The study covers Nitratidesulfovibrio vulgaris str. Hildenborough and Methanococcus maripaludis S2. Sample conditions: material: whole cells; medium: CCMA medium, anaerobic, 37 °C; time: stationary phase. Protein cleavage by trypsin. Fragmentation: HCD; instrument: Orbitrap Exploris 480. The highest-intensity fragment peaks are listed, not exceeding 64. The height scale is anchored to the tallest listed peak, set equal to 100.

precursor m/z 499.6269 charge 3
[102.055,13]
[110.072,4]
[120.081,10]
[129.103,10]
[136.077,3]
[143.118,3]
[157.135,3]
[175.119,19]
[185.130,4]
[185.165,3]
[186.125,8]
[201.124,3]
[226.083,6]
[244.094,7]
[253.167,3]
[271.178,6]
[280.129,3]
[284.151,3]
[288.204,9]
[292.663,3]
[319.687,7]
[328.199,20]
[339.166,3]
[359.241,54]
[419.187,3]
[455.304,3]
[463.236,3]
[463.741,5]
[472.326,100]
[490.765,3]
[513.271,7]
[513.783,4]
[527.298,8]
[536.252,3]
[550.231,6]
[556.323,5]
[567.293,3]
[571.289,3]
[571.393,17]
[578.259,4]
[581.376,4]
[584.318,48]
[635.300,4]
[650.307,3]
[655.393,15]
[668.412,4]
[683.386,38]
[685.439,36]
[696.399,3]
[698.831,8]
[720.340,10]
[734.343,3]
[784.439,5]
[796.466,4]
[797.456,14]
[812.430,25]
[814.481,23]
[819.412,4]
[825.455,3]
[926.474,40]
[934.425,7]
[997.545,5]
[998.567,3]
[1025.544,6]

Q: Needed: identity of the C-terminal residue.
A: The residue is arginine (R).

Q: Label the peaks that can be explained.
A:
102.055,E immonium
157.135,int(LA-CO)
175.119,y1
185.130,int(LA)
226.083,int(EN-H2O)
244.094,int(EN)
253.167,b2-NH3
271.178,y2-NH3
284.151,b5-NH3(2+)
288.204,y2
292.663,b5(2+)
359.241,y3
455.304,y4-NH3
463.741,b8(2+)
472.326,y4
513.271,b9(2+)
527.298,b4
556.323,a5
567.293,b5-NH3
571.393,y5
584.318,b5
655.393,a6
668.412,y6-NH3
683.386,b6
685.439,y6
784.439,a7
796.466,y7-H2O
797.456,y7-NH3
812.430,b7
814.481,y7
926.474,b8
997.545,a9
1025.544,b9

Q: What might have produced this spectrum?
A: LREQGVENVLALR, probability 99%